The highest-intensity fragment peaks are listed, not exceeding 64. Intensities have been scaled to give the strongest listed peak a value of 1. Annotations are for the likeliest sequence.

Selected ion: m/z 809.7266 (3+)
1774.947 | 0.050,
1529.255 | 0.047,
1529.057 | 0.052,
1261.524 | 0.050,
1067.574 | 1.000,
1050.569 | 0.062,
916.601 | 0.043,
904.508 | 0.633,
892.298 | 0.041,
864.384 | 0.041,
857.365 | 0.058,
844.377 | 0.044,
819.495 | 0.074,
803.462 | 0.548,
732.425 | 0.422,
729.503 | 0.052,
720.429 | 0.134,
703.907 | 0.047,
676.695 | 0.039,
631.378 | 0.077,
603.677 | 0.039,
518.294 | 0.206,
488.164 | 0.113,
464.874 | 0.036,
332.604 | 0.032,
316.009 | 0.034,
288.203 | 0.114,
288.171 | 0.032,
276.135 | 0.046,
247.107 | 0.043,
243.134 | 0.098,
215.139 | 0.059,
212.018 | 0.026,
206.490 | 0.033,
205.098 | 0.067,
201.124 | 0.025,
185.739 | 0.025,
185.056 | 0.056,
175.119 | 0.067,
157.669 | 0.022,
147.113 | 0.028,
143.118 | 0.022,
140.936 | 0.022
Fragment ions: y1 175.119 | int. FG 205.098 | int. TI 215.139 | int. LE 243.134 | int. FGA 276.135 | y2 288.203 | b4 488.164 | y4 518.294 | y5 631.378 | y6 732.425 | y7 803.462 | b7 857.365 | y8 904.508 | y9 1067.574 | b11 1261.524
Leading candidate: DDQEQQLEFGAVYTATITEIR (firm, 99%)
Mods: none
Calculated monoisotopic mass: 2426.1601 Da
Mass error: -0.9 ppm
Explained intensity: 75%
Backbone bonds with an ion: 11 of 20
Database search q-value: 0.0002
Source protein: Polyribonucleotide nucleotidyltransferase 1, mitochondrial (Pnpt1, Q8K1R3)
Position in protein: 670-690
Species: Mus musculus
Stretches of unproven order: D1-E4, Q5-L7, E8-A11, T18-E19

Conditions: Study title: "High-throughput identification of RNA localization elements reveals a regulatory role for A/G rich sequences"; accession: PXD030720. The specimen is from Mus musculus. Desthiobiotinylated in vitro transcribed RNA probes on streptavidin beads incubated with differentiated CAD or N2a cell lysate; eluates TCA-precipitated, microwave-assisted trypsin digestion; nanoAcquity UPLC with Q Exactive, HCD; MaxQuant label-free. Experimental condition: material: RNA pull-down eluate from differentiated neuronal cell lysate; extract: desthiobiotinylated RNA affinity purification. Cleavage enzyme: trypsin. Acquisition instrument: Q Exactive HF. The peak lists were processed by MaxQuant, which moves fragments of known charge to their 1+ m/z.